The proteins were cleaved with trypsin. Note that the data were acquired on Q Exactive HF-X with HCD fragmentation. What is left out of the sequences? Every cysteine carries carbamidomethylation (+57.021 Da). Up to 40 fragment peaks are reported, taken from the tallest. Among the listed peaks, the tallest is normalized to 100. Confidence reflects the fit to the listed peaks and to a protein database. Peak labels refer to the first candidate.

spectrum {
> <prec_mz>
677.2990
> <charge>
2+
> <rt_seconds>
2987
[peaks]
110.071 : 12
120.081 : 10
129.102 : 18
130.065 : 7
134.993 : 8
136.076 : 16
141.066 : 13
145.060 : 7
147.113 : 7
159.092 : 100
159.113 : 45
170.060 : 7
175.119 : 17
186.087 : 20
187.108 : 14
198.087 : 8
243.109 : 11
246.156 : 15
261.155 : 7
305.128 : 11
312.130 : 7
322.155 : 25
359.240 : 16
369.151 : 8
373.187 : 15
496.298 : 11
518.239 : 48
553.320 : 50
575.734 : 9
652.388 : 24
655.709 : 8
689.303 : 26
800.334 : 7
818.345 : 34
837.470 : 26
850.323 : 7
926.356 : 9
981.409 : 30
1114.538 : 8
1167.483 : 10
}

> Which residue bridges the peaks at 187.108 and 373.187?
The observed gap, 186.079, agrees with the residue mass of tryptophan (W), 186.079.

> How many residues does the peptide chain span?
Number of residues: 11.

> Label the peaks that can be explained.
129.102,y1-18
136.076,immonium Y
147.113,y1
159.092,immonium W
159.113,a2
187.108,b2
261.155,y2
373.187,b3
518.239,y4
575.734,y9-17^2
689.303,y6
800.334,y7-18
818.345,y7
981.409,y8
1167.483,y9

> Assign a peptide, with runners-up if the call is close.
1. SVWYEGNPCNK - confident, 99%

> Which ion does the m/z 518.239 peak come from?
m/z 518.239 is labelled y4, which refers to the last 4 residues (PCNK), charge 1+.

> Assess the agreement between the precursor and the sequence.
Calculation gives m/z 677.2982, hence an error of +1.1 ppm.

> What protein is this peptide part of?
dihydroxy-acid dehydratase (A0A0F7SPN2), residues 135 to 145.